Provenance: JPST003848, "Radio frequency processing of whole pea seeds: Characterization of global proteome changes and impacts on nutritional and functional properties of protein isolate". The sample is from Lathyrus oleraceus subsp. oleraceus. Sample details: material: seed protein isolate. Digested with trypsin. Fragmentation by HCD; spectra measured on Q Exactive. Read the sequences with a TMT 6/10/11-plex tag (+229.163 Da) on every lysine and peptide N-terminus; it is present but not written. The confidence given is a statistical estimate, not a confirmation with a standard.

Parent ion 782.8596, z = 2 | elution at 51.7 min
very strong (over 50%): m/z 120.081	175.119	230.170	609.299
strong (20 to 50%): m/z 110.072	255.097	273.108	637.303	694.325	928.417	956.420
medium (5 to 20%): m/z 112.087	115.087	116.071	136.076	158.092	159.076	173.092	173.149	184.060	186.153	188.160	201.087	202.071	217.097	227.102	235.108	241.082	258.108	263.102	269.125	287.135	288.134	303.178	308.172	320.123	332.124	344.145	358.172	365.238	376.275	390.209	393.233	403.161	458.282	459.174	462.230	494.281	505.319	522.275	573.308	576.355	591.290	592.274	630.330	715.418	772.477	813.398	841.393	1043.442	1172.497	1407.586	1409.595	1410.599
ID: YEDGFDFSAER
Certainty: very high
Modified residues: only the fixed ones | Chemical formula: C67[13C]4H98N15[15N]O24 | Calculated mass: 1563.7044 Da | Explained intensity: 63% | Protein: NADP-dependent oxidoreductase domain-containing protein (KIW84_072694, A0A9D4ZWC9)
Ion assignments:
m/z 112.087: immonium R-NH3
m/z 120.081: immonium F
m/z 136.076: immonium Y
m/z 158.092: y1-NH3
m/z 159.076: int(SA)
m/z 173.092: int(AE-CO)
m/z 175.119: y1
m/z 201.087: int(AE)
m/z 217.097: int(FS-H2O)
m/z 230.170: intact tag
m/z 235.108: int(FS)
m/z 263.102: int(FD)
m/z 287.135: y2-NH3
m/z 320.123: int(DGF)
m/z 358.172: y3-NH3
m/z 365.238: a1
m/z 393.233: b1
m/z 462.230: y4
m/z 494.281: a2
m/z 522.275: b2
m/z 591.290: y5-H2O
m/z 592.274: y5-NH3
m/z 609.299: y5
m/z 637.303: b3
m/z 694.325: b4
m/z 813.398: a5
m/z 841.393: b5
m/z 928.417: y8
m/z 956.420: b6
m/z 1043.442: y9